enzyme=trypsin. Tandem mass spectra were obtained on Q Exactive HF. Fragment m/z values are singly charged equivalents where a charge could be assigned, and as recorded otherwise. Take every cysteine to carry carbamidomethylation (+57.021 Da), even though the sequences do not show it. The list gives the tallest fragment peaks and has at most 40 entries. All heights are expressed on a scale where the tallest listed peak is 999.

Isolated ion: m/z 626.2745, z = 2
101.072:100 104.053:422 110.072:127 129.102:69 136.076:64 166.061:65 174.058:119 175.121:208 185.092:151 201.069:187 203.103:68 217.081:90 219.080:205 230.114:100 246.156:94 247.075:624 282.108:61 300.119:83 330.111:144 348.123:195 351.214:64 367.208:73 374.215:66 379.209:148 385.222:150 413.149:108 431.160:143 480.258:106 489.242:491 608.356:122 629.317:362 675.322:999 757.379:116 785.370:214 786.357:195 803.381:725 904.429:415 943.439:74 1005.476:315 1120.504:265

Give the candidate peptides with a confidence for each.
#1 MDTTQWS[Formyl]QAR	90%

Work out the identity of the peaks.
101.07 immonium Q, 104.05 immonium M, 175.12 y1, 185.09 int. TT-H2O, 203.10 int. TT, 217.08 int. DT, 219.08 a2, 230.11 int. TQ, 246.16 y2, 247.08 b2, 330.11 b3-H2O, 348.12 b3, 374.22 y3, 431.16 b4-H2O, 489.24 y4, 675.32 y5, 785.37 y6-H2O, 786.36 y6-NH3, 803.38 y6, 904.43 y7, 1005.48 y8, 1120.50 y9

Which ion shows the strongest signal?
Assignment for m/z 675.322: y5, i.e. the last 5 residues (WSQAR), charge 1+.